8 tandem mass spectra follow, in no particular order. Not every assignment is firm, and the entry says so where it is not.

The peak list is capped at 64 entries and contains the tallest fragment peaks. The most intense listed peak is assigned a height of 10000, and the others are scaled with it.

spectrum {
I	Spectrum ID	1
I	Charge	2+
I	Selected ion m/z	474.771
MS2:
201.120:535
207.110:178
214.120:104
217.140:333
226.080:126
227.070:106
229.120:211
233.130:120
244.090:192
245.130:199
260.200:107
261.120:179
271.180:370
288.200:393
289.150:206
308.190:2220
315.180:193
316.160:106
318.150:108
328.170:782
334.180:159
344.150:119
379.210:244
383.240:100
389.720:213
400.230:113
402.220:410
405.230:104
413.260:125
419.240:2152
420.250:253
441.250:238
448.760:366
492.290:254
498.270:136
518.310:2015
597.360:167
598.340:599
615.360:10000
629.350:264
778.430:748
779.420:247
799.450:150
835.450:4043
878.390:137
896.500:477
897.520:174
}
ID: IGYPVMIR
Estimated confidence: 99%
Assigned peaks:
245.130,int. MI
271.180,y2-NH3
288.200,y2
308.190,y5^2
316.160,b3-H2O
328.170,int. PVM
334.180,b3
389.720,y6^2
402.220,y3-NH3
419.240,y3
441.250,int. PVMI
518.310,y4
598.340,y5-NH3
615.360,y5
778.430,y6
835.450,y7

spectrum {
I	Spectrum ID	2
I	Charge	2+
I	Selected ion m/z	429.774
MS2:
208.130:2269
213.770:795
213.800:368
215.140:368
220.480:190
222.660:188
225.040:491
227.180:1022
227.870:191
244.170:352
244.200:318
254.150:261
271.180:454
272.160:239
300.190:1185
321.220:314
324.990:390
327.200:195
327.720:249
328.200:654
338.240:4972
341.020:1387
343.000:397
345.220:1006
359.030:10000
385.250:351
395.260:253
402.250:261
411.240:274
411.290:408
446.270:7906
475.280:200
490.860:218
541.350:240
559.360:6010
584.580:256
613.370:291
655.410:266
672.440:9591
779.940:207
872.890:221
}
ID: SVLITGLR
Estimated confidence: 98%
Assigned peaks:
215.140,int. IT
254.150,int. ITG-H2O
271.180,y2-NH3
272.160,int. ITG
300.190,b3
327.720,y6-H2O^2
328.200,y3-NH3
345.220,y3
395.260,b4-H2O
446.270,y4
541.350,y5-H2O
559.360,y5
655.410,y6-NH3
672.440,y6

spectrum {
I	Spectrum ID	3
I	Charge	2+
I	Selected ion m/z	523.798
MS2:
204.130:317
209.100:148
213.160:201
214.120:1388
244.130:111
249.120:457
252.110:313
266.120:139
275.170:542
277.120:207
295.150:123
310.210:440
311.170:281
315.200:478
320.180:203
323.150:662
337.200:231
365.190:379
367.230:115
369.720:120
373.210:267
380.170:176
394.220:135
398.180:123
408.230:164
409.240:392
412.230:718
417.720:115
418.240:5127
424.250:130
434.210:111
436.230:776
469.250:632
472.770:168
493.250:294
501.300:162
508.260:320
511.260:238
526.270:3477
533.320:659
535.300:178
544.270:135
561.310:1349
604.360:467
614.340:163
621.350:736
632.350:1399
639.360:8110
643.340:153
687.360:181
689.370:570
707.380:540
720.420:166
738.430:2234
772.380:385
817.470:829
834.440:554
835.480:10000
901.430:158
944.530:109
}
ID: VIFADKPEK
Estimated confidence: 35%
Assigned peaks:
213.160,b2
373.210,y3
417.720,y7^2
501.300,y4
687.360,y6
834.440,y7

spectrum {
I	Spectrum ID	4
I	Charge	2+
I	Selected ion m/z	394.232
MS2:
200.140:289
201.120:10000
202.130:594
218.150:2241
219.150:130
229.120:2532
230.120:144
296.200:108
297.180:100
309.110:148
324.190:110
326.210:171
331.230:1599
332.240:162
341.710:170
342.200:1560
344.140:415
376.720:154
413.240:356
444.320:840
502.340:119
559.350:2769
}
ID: DLDILAK
Estimated confidence: 90%
Assigned peaks:
200.140,y2-H2O
201.120,a2
218.150,y2
229.120,b2
331.230,y3
344.140,b3
413.240,int. DILA
444.320,y4
559.350,y5

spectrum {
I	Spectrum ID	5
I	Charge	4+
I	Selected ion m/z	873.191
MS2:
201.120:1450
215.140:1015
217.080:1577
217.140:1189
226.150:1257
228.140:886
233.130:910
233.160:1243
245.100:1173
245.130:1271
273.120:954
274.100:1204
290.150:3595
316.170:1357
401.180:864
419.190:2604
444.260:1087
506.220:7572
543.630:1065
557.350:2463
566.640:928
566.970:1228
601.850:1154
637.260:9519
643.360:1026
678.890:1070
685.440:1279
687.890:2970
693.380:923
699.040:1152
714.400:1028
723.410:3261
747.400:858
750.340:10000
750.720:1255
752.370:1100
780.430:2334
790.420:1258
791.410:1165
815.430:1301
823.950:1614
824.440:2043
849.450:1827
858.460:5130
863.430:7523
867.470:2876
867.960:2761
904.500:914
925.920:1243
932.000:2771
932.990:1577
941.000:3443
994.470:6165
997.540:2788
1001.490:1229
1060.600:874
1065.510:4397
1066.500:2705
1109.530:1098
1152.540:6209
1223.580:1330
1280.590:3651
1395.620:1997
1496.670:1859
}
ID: KPAFIKPYGTVTAANSSFLTDGASAMLIMSEDR
Estimated confidence: 99%
Assigned peaks:
215.140,int. LT
217.080,int. TD
245.100,y4-NH3^2
245.130,int. ML
273.120,y2-NH3
290.150,y2
316.170,int. AML
401.180,y3-H2O
419.190,y3
444.260,b4
506.220,y4
557.350,b5
601.850,b11^2
637.260,y5
643.360,b12-H2O^2
678.890,b13-H2O^2
685.440,b6
687.890,b13^2
699.040,b20^3
714.400,b14-H2O^2
723.410,b14^2
750.340,y6
780.430,b15^2
815.430,b16-NH3^2
823.950,b16^2
858.460,b17-H2O^2
863.430,y7
867.470,b17^2
932.000,b18-H2O^2
941.000,b18^2
994.470,y8
997.540,b19^2
1065.510,y9
1152.540,y10
1223.580,y11
1280.590,y12
1395.620,y13
1496.670,y14

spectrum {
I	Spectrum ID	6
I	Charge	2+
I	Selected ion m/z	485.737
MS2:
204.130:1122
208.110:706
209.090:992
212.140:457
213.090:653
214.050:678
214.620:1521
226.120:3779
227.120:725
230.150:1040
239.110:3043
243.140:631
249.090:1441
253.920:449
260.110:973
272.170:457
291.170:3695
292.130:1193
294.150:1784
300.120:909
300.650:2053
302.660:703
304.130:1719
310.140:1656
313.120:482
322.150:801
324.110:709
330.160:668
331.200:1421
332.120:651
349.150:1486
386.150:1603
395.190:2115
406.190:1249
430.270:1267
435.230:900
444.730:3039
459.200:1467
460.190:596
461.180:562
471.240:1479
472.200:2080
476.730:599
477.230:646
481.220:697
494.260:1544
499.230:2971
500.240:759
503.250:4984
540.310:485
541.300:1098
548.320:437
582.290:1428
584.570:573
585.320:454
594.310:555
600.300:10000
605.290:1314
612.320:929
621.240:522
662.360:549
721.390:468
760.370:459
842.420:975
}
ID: QGYQVTM(ox)K
Estimated confidence: 99%
Assigned peaks:
230.150,y2-CH4SO
294.150,y2
302.660,y5-H2O^2
332.120,b3-NH3
349.150,b3
395.190,y3
459.200,b4-H2O
460.190,b4-NH3
476.730,precursor-H2O^2
477.230,precursor-NH3^2
494.260,y4
605.290,y5-NH3
721.390,y6-CH4SO
842.420,y7

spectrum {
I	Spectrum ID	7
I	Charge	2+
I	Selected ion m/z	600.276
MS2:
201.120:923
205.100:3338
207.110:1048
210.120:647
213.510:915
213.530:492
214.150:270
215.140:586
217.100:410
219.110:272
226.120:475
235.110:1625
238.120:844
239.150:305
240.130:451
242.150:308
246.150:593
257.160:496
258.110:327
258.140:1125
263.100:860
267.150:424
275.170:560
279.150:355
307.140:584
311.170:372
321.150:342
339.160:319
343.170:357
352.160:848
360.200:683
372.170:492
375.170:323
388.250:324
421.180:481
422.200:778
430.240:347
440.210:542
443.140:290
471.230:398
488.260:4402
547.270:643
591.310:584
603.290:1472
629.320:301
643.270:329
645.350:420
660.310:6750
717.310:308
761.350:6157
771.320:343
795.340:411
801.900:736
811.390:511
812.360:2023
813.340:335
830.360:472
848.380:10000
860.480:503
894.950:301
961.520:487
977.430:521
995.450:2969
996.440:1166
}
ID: GFFSTGDQNAR
Estimated confidence: 99%
Assigned peaks:
205.100,b2
217.100,int. FS-H2O
235.110,int. FS
343.170,y3-NH3
352.160,b3
360.200,y3
372.170,y7-H2O^2
421.180,b4-H2O
471.230,y4-NH3
488.260,y4
603.290,y5
643.270,y6-NH3
660.310,y6
761.350,y7
830.360,y8-H2O
848.380,y8
977.430,y9-H2O
995.450,y9

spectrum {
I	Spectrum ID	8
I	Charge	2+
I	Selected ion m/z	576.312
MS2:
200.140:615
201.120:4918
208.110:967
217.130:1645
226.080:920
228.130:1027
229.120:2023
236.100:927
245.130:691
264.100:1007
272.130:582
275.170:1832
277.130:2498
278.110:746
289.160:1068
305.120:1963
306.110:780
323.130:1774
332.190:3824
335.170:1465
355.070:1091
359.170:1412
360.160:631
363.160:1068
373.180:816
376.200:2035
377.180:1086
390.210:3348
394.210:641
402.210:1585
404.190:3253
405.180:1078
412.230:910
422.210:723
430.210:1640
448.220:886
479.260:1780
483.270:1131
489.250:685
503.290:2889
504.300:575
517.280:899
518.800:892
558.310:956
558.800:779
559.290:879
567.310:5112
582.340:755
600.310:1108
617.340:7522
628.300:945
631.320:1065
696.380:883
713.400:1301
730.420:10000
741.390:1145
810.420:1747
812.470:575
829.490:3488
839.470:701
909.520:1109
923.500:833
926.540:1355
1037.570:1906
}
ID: DLLNNVAHAGK
Estimated confidence: 98%
Assigned peaks:
201.120,a2
229.120,b2
275.170,y3
412.230,y4
483.270,y5
518.800,y10^2
567.310,precursor-H2O^2
582.340,y6
696.380,y7
810.420,y8
923.500,y9

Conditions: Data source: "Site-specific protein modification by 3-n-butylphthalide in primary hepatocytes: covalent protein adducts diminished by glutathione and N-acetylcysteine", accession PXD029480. The sample was obtained from Rattus norvegicus. Peptides were generated by digestion with trypsin. Spectrometer: Q Exactive HF-X.